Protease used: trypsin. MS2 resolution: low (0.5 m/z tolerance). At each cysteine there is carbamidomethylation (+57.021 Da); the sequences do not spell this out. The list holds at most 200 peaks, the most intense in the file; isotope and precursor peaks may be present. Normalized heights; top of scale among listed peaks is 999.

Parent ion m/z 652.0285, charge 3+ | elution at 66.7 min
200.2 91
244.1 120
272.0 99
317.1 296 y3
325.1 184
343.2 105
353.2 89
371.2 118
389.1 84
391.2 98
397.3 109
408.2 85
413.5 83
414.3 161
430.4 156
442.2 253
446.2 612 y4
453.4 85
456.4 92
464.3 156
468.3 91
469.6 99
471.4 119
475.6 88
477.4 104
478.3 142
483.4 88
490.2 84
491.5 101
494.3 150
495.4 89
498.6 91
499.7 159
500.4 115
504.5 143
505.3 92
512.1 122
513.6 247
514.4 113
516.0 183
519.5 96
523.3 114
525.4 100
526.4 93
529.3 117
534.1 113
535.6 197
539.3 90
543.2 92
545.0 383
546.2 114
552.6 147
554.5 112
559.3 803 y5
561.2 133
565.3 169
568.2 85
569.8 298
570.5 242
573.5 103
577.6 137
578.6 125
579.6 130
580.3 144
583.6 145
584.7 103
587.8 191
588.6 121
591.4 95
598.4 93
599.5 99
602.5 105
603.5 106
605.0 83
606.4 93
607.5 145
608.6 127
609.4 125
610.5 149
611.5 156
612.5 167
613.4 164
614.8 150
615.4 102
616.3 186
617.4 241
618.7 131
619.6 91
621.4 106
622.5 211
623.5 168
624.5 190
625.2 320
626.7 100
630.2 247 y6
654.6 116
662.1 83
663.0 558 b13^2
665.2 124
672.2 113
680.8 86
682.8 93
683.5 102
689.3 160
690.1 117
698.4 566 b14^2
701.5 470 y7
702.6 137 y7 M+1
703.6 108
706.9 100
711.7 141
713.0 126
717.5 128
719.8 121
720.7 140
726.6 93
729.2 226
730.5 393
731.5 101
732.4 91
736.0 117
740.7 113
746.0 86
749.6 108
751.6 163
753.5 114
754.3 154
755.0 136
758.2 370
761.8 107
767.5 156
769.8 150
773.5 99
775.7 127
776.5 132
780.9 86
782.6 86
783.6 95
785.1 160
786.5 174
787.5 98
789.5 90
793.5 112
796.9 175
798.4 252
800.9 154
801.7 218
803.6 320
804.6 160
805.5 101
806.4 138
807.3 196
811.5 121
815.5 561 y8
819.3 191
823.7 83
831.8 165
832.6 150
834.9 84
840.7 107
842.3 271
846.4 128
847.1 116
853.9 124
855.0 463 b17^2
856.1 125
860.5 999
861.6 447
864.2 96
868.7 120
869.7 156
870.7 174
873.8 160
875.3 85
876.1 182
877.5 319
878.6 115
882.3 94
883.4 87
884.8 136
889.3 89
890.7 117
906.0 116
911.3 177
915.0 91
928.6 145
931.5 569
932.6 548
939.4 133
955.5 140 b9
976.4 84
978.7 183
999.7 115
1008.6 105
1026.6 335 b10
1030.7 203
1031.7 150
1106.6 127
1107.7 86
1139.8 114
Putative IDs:
1) SVAQQTNLLALNAAIEAAR 50%
2) GISQQTNLLALNAAIEAAR 35%
Measured neutral mass: 1953.064 Da